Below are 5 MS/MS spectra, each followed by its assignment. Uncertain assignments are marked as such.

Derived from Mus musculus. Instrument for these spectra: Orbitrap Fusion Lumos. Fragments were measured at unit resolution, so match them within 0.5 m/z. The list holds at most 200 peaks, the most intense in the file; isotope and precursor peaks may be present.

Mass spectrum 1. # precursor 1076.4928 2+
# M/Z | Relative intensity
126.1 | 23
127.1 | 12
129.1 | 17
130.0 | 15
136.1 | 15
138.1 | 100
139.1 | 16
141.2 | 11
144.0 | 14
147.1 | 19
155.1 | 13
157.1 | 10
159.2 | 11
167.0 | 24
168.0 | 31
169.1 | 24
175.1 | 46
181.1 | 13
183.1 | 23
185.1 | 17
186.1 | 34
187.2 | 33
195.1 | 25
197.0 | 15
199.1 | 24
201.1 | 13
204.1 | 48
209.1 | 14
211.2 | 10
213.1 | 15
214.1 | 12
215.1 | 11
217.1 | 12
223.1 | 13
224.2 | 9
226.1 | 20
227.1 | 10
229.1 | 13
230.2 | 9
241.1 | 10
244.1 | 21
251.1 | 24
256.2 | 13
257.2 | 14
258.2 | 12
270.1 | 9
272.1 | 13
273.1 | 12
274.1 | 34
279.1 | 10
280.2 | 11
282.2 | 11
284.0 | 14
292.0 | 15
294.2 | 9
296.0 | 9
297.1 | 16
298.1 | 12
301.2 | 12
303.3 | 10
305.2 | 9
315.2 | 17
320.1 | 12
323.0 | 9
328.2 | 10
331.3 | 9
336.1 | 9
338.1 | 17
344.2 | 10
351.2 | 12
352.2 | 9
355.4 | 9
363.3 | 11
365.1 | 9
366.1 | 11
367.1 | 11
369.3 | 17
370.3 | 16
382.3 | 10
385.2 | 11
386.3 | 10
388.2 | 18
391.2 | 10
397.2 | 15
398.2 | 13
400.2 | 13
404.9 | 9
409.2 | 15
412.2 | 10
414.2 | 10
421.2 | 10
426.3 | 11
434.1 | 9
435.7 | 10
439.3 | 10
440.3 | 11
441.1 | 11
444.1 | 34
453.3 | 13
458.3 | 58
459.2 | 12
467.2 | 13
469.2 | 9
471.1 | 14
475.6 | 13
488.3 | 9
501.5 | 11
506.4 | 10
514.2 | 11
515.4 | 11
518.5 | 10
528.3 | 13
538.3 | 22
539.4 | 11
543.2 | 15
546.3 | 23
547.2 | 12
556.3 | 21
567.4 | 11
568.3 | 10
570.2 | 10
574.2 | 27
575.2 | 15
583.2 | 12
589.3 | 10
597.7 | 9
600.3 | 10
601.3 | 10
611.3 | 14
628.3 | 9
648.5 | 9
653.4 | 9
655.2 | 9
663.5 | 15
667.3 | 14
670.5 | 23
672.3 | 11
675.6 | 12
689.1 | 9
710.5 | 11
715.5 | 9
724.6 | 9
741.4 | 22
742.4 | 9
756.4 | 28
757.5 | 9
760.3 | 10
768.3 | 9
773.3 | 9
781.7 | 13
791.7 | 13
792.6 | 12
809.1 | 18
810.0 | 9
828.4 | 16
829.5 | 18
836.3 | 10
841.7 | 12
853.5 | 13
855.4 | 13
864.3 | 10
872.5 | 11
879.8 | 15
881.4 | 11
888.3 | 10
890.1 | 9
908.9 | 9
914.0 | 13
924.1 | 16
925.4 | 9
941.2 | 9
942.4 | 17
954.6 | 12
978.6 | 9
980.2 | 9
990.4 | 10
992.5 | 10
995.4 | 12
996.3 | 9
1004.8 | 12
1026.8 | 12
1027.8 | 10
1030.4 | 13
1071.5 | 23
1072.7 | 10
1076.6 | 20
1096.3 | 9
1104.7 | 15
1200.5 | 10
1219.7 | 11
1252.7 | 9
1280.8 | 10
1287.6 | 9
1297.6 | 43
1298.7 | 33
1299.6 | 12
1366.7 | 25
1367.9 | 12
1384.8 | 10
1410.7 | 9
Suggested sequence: unknown
Precursor neutral mass: 2150.971 Da

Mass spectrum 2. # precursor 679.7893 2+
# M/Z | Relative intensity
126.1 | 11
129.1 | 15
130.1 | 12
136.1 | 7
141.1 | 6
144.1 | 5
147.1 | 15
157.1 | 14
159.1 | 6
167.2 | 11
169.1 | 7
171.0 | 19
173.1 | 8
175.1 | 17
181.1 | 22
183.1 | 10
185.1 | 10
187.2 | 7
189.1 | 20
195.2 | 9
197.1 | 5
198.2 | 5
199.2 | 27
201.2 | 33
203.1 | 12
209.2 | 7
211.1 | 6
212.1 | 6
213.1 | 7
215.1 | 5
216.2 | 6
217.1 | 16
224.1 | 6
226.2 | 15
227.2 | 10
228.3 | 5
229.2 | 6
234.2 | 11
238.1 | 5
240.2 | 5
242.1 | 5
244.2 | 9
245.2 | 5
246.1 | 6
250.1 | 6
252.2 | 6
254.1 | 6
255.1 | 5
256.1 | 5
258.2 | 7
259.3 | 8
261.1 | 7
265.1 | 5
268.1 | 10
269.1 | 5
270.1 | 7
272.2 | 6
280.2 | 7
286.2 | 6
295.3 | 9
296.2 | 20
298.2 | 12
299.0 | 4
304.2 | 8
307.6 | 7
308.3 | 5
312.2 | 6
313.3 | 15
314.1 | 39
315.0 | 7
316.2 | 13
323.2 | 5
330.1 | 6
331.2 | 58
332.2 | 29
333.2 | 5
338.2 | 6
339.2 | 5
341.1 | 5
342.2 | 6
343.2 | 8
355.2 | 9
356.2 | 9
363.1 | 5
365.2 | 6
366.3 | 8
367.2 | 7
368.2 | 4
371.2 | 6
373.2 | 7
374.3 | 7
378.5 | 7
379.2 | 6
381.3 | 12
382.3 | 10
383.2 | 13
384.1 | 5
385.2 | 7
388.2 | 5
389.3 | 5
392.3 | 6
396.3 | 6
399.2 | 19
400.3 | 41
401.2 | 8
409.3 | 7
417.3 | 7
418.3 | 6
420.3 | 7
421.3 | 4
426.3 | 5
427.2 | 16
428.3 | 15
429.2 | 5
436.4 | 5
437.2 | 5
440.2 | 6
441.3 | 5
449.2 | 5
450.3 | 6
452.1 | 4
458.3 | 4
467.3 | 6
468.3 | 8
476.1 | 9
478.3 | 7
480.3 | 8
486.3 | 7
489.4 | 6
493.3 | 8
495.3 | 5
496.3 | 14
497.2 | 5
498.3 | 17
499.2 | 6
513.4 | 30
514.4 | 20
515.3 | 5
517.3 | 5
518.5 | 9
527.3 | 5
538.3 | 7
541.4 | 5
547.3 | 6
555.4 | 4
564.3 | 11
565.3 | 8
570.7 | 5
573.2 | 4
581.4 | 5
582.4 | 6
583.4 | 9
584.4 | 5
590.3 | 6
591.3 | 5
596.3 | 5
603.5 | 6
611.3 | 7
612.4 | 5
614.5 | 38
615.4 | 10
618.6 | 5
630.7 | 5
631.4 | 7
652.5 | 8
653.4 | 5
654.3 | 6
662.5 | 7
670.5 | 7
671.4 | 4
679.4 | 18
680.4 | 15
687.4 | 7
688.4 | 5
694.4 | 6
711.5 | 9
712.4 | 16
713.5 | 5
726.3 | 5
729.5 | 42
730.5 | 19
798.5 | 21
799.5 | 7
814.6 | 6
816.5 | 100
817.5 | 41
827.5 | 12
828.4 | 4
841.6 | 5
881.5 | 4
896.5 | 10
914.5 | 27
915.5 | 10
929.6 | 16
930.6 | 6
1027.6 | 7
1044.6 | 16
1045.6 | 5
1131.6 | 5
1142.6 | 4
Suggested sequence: ESDLSDTLS(+79.97)PSK - high
Source protein: Sarcolemmal membrane-associated protein (Slmap, Q3URD3); Organism: Mus musculus; Precursor neutral mass: 1357.564 Da
Fragment annotation: 129.1 y1-H2O | 147.1 y1 | 189.1 a2 | 199.2 b2-H2O | 216.2 y2-H2O | 217.1 b2 | 234.2 y2 | 304.2 a3 | 314.1 b3-H2O | 331.2 y3 | 332.2 b3 | 400.3 y4-H3PO4 | 401.2 y4-H3PO4 iso1 | 417.3 a4 | 427.2 b4-H2O | 480.3 y4-H2O | 498.3 y4 | 499.2 y4 iso1 | 513.4 y5-H3PO4 | 611.3 y5 | 614.5 y6-H3PO4 | 694.4 y6-H2O | 712.4 y6 | 713.5 y6 iso1 | 729.5 y7-H3PO4 | 730.5 y7-H3PO4 iso1 | 816.5 y8-H3PO4 | 817.5 y8-H3PO4 iso1 | 827.5 y7 | 828.4 y7 iso1 | 914.5 y8 | 915.5 y8 iso1 | 929.6 y9-H3PO4 | 1044.6 y10-H3PO4 | 1045.6 y10-H3PO4 iso1 | 1131.6 y11-H3PO4 | 1142.6 y10

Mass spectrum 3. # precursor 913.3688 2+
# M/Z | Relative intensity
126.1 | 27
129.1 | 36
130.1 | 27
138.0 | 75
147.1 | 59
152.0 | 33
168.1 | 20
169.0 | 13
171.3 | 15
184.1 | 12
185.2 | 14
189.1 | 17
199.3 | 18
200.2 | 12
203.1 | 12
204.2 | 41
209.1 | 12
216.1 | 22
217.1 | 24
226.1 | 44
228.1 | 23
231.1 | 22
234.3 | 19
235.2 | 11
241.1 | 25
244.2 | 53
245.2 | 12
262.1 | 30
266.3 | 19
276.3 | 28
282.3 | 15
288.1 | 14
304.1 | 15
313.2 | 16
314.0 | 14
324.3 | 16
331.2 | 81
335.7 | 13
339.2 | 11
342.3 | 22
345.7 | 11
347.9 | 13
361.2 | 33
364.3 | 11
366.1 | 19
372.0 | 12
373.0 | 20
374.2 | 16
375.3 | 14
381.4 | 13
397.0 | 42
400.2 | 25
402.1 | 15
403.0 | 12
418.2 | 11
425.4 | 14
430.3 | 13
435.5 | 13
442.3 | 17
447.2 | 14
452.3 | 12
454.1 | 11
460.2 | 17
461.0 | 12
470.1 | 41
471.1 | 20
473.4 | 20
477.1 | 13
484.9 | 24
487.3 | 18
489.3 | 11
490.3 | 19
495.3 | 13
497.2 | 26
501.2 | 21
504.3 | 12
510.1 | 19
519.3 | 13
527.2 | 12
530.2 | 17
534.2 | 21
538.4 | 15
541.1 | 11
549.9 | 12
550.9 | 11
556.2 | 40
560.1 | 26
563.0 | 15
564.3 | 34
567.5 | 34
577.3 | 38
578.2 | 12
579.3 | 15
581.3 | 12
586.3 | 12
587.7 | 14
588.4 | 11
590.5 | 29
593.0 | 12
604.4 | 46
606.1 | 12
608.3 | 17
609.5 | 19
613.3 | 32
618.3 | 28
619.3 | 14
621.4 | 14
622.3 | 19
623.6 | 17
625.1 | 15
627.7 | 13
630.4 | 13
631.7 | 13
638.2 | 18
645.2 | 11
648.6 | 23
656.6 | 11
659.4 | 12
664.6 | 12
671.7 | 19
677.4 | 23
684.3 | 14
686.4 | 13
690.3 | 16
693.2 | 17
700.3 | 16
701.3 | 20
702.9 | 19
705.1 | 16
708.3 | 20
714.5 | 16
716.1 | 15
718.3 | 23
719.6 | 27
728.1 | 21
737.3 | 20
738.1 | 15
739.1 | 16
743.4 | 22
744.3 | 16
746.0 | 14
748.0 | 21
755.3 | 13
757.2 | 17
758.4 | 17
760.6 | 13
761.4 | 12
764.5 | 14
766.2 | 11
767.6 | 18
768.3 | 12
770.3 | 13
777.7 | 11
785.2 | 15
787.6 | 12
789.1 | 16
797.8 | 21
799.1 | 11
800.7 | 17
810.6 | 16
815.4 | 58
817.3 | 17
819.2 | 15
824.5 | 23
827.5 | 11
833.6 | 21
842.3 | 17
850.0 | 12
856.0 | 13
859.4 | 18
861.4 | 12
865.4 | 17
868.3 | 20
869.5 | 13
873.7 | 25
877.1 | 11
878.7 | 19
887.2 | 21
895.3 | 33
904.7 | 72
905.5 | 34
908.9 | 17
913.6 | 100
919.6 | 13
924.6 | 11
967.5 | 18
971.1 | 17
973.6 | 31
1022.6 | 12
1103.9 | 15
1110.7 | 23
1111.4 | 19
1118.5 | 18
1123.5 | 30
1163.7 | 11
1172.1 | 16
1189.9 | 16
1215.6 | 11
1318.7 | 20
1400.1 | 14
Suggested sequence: NEESASHS(+79.97)PVMSEVDK - fairly high
Source protein: BLOC-2 complex member HPS5 (Hps5, P59438); Organism: Mus musculus; Precursor neutral mass: 1824.723 Da
Fragment annotation: 129.1 y1-H2O | 147.1 y1 | 216.1 a2 | 226.1 b2-H2O | 244.2 b2 | 262.1 y2 | 361.2 y3 | 373.0 b3 | 442.3 b4-H2O | 460.2 b4 | 490.3 y4 | 577.3 y5 | 578.2 y5 iso1 | 618.3 b6 | 619.3 b6 iso1 | 708.3 y6 | 737.3 b7-H2O | 755.3 b7 | 973.6 y9-H3PO4 | 1118.5 b10

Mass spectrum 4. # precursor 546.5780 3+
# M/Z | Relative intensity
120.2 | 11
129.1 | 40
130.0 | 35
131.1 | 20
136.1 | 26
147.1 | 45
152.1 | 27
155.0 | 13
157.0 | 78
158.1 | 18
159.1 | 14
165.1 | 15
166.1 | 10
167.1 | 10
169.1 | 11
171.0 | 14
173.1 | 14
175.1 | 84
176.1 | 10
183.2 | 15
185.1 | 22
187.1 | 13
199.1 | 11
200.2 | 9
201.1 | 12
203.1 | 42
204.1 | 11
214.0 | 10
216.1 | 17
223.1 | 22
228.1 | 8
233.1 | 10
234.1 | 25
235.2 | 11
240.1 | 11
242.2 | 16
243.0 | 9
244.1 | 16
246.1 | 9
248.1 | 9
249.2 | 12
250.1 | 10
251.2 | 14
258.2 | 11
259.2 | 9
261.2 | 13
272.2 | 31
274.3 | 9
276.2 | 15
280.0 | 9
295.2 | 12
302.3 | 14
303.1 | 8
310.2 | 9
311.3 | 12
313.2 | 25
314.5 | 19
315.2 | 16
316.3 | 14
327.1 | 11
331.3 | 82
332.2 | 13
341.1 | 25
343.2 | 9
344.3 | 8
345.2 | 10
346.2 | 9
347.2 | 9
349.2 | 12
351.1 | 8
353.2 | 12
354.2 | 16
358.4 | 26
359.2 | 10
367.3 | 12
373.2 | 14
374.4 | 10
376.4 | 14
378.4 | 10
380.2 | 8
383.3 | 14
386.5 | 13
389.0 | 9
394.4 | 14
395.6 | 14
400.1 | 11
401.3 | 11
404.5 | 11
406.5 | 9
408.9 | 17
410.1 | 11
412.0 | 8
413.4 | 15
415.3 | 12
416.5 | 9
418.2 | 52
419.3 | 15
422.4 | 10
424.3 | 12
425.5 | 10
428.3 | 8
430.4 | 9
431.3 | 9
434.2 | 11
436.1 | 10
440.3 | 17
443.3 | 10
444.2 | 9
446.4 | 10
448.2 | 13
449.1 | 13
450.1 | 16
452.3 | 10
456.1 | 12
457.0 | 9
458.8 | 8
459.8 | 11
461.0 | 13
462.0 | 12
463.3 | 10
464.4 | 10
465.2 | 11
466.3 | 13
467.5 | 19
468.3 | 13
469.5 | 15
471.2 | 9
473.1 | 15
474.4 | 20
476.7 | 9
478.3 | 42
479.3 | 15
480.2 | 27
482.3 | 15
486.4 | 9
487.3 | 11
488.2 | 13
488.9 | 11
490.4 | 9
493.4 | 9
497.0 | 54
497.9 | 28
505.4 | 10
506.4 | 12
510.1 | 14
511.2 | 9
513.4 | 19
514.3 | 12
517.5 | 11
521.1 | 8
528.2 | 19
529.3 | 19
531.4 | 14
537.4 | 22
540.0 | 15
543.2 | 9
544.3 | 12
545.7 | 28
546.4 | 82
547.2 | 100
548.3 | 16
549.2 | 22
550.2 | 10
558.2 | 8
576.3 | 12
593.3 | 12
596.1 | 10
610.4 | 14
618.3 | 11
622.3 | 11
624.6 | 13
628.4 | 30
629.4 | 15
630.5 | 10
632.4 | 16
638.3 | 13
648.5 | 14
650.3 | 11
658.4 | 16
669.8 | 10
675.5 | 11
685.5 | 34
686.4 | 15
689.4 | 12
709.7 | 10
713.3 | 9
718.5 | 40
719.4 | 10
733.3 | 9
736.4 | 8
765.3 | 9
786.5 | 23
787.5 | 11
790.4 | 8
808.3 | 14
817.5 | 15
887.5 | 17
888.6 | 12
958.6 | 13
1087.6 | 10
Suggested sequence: SDPY(+79.97)HATTGPLSPSK - low / SDPYHAT(+79.97)TGPLSPSK - very low / S(+79.97)DPYHATTGPLSPSK - very low
Source protein: Gap junction alpha-1 protein (Gja1, P23242); Organism: Mus musculus; Precursor neutral mass: 1636.712 Da
Fragment annotation (top candidate): 129.1 y1-H2O | 147.1 y1 | 175.1 a2 | 185.1 b2-H2O | 203.1 b2 | 234.1 y2 | 272.2 a3 | 331.3 y3 | 343.2 y7++ | 418.2 y4 | 419.3 y4 iso1 | 480.2 y10++ | 531.4 y5 | 543.2 b4 | 628.4 y6 | 629.4 y6 iso1 | 685.5 y7 | 686.4 y7 iso1 | 718.5 y13++ | 733.3 b6-H2O | 786.5 y8 | 787.5 y8 iso1 | 887.5 y9 | 888.6 y9 iso1 | 958.6 y10

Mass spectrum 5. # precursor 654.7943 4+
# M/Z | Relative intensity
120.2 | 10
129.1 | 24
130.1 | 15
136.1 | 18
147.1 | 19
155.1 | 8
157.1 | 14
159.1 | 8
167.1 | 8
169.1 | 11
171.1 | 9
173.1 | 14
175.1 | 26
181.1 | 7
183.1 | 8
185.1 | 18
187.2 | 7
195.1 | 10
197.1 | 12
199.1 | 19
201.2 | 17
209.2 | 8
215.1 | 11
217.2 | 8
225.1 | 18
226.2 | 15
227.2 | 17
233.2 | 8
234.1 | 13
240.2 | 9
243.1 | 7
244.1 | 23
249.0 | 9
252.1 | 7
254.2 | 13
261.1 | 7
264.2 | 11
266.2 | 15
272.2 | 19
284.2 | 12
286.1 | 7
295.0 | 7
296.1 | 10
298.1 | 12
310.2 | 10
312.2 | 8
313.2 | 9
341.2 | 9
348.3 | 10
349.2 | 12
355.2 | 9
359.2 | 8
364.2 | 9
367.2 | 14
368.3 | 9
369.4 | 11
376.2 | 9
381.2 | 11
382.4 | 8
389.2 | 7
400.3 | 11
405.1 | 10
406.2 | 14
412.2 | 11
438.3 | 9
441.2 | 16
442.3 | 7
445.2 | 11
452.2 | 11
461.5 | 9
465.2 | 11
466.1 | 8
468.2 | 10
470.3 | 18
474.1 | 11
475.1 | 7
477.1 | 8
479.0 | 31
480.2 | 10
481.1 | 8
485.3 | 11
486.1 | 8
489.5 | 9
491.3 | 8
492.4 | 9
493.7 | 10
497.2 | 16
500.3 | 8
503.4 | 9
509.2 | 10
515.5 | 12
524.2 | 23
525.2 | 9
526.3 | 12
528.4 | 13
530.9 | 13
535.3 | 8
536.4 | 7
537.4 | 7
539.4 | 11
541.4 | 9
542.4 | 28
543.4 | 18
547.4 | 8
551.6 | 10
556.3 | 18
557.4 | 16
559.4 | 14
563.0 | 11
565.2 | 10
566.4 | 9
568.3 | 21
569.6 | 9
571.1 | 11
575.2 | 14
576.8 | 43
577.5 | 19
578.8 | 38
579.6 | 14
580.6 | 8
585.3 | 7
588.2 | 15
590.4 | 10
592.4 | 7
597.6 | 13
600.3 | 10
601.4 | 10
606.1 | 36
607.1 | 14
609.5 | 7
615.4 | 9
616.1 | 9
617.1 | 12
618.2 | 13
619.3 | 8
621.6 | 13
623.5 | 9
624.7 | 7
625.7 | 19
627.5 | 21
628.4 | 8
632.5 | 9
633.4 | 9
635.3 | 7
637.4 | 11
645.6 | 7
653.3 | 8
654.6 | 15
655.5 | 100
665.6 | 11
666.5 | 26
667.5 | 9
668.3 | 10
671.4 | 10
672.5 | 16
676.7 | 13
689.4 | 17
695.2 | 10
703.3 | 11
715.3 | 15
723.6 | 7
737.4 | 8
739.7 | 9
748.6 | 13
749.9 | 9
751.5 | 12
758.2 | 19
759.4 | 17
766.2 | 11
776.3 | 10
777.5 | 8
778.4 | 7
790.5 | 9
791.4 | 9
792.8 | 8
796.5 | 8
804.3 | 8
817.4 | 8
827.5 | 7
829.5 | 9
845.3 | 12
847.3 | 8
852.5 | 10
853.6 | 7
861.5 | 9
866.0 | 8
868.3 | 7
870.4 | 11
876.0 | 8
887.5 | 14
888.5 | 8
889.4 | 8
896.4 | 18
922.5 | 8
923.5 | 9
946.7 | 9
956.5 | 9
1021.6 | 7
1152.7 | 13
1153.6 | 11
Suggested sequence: HSSETFSSTTTVTPVS(+79.97)PSFAHNSK - fairly high / HSSETFSSTTTVTPVSPS(+79.97)FAHNSK - very low
Source protein: Insulin receptor substrate 2 (Irs2, P81122); Organism: Mus musculus; Precursor neutral mass: 2615.148 Da
Fragment annotation (top candidate): 120.2 F immonium | 129.1 y1-H2O | 147.1 y1 | 225.1 b2 | 234.1 y2 | 284.2 a3 | 312.2 b3 | 348.3 y3 | 441.2 b4 | 485.3 y4 | 542.4 b5 | 556.3 y5 | 633.4 b12++ | 689.4 b6 | 703.3 y6 | 776.3 b7 or y14++ | 790.5 y7 | 887.5 y8 | 888.5 y8 iso1 | 956.5 y9-H3PO4